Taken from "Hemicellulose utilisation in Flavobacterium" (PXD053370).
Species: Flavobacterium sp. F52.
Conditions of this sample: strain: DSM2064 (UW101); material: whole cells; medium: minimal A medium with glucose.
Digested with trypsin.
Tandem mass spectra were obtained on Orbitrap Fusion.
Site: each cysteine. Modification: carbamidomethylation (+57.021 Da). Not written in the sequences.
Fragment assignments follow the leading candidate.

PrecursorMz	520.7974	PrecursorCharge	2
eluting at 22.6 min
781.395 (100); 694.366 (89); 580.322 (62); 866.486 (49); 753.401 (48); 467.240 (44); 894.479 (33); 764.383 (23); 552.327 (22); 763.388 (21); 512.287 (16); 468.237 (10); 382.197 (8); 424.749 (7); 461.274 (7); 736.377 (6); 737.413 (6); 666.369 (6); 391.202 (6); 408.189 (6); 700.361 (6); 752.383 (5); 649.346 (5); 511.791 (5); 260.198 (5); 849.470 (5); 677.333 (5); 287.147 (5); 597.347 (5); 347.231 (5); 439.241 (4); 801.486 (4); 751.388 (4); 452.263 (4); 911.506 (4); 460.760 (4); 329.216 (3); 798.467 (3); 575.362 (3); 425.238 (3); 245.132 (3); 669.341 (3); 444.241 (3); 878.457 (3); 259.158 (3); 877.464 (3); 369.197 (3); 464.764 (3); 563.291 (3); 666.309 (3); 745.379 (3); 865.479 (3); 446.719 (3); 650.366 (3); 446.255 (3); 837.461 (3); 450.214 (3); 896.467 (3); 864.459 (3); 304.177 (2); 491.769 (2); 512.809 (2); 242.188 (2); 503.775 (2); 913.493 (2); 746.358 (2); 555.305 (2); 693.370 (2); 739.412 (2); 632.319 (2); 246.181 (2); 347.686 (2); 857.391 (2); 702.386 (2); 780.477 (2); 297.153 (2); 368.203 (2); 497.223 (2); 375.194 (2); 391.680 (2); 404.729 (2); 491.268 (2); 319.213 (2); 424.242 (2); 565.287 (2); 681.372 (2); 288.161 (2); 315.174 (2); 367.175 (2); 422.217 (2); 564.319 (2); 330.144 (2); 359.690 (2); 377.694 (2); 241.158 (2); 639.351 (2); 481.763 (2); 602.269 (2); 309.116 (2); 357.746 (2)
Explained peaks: 260.198 (y2); 347.231 (y3); 461.274 (y4); 737.413 (y6); 304.177 (b2); 467.240 (b3); 580.322 (b4); 694.366 (b5); 347.686 (b5++); 781.395 (b6); 391.202 (b6++); 894.479 (b7); 242.188 (y2-H2O); 329.216 (y3-H2O); 444.241 (y4-NH3); 866.486 (y7-H2O); 287.147 (b2-NH3); 450.214 (b3-NH3); 563.291 (b4-NH3); 677.333 (b5-NH3); 763.388 (b6-H2O); 764.383 (b6-NH3); 382.197 (b6-H2O++); 877.464 (b7-NH3); 439.241 (a3); 552.327 (a4); 666.369 (a5); 753.401 (a6); 511.791 (precursor-H2O++); 512.287 (precursor-NH3++)
Call: RFYINSLK - 0.99
Calculated mass: 1039.5815 Da; Explained intensity: 74%; Bond coverage: 6 of 7; Order not fixed by the main ion series: R1-F2